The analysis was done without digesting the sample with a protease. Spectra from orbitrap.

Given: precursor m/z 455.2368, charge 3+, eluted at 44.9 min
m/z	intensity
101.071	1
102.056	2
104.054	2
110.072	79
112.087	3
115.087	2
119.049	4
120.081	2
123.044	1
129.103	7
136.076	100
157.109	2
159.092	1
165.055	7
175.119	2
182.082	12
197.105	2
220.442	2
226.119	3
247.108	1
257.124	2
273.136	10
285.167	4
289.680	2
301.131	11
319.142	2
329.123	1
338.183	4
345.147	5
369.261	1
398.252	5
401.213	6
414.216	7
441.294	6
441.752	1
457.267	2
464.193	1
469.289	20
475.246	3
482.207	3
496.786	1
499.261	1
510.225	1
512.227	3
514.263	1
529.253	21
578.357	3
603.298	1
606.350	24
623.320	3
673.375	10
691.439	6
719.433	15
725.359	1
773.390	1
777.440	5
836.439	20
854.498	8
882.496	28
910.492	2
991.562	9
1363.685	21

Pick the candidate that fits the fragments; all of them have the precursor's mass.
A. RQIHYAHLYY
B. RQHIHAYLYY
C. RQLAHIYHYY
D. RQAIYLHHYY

Candidate C, RQLAHIYHYY. Tally of matched b and y ions: 4 for A, 3 for B, 10 for C and 7 for D.

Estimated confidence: 0.99
Assignments: imm Q = 101.071, imm H = 110.072, imm R-NH3 = 112.087, imm Y = 136.076, y1 = 182.082, internal YH-CO = 273.136, b2 = 285.167, internal YH = 301.131, y2 = 345.147, b3 = 398.252, internal HIY = 414.216, a4 = 441.294, b7++ = 441.752, y3-H2O = 464.193, b4 = 469.289, y3 = 482.207, a5 = 578.357, b5 = 606.350, a6 = 691.439, b6 = 719.433, a7 = 854.498, b7 = 882.496